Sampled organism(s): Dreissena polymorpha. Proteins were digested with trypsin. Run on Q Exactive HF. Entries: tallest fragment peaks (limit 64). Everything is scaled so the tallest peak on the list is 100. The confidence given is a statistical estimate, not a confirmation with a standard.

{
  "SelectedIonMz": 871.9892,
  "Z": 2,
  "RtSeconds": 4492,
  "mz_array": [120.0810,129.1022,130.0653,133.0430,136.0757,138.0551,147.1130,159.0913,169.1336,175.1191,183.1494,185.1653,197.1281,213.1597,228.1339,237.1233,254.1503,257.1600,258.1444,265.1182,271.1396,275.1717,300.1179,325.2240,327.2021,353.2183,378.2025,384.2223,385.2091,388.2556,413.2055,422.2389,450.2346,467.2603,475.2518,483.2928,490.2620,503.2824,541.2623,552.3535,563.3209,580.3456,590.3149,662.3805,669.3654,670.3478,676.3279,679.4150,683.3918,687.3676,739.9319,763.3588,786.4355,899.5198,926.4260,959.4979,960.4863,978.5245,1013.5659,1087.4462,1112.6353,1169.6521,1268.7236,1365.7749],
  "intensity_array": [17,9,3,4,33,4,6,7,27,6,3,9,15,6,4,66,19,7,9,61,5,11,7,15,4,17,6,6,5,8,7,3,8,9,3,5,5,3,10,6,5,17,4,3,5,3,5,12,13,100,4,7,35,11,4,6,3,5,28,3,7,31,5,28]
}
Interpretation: TYLPVGVNIVPSDIQK
Confidence: 99%
Lower-ranked matches: -
Modifications: none | Molecular formula: C80H131N19O24 | Precursor mass error: +1.4 ppm | Share of listed intensity explained: 80% | Bond coverage: 14 of 15 | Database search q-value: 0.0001 | Precursor neutral mass: 1741.964 Da | Residues the ladder does not order: T1-Y2
Assigned peaks: 129.1022: y1-H2O; 136.0757: Imm-Y; 147.1130: y1; 169.1336: int PV-CO; 197.1281: int PV; 228.1339: int NI; 237.1233: a2; 254.1503: int PVG; 257.1600: y2-H2O; 258.1444: y2-NH3; 265.1182: b2; 271.1396: int GVN; 275.1717: y2; 300.1179: int PSD; 327.2021: int VNI; 353.2183: int PVGV; 378.2025: b3; 384.2223: int GVNI; 388.2556: y3; 413.2055: int PSDI; 467.2603: int PVGVN; 475.2518: b4; 503.2824: y4; 541.2623: int PSDIQ; 580.3456: int PVGVNI; 590.3149: y5; 670.3478: y6-NH3; 683.3918: y13²⁺; 687.3676: y6; 739.9319: y14²⁺; 786.4355: y7; 899.5198: y8; 1013.5659: y9; 1112.6353: y10; 1169.6521: y11; 1268.7236: y12; 1365.7749: y13
Probably mixed in: VIYADGEYTMFYAC[Carbamidomethyl]YSGETNQK (3+), giving 213.1597: b2; 490.2620: y4; 676.3279: y6; 763.3588: y7; 926.4260: y8